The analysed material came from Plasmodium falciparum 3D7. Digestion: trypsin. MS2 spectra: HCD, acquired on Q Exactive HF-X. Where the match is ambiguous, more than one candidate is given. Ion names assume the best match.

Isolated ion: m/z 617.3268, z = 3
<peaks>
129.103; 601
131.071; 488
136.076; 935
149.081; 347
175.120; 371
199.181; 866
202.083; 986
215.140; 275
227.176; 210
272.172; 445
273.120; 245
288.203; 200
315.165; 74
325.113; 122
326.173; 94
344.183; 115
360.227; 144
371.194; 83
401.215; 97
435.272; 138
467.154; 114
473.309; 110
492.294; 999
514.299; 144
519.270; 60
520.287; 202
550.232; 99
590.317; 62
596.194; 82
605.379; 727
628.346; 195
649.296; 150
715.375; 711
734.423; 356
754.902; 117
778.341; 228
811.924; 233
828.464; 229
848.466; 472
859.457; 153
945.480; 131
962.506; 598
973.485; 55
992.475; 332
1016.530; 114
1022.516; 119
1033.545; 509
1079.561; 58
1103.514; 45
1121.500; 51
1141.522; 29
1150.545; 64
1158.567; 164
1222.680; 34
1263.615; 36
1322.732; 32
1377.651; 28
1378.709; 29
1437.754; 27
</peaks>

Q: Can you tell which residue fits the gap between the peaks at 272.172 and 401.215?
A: Delta = 129.043; match: glutamate (E) (residue mass 129.043).

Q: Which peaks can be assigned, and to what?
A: 175.120 y1 +R, 272.172 y2 +P, 401.215 y3 +E, 514.299 y4 +I, 628.346 y5 +N, 715.375 y6 +S, 828.464 y7 +L, 859.457 b8, 1022.516 b9 +Y, 1377.651 y12-NH3, 315.165 internal LSN, 136.076 imm(Y)

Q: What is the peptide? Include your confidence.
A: IKDVTTSNYLSNIEPR
Confidence: secure
Likely co-fragmented peptide: SNANNELGFLR, charge 2, m/z 617.81; its peaks: 202.083 b2, 273.120 b3, 288.203 y2, 435.272 y3, 492.294 y4, 605.379 y5, 734.423 y6, 848.466 y7, 962.506 y8, 1033.545 y9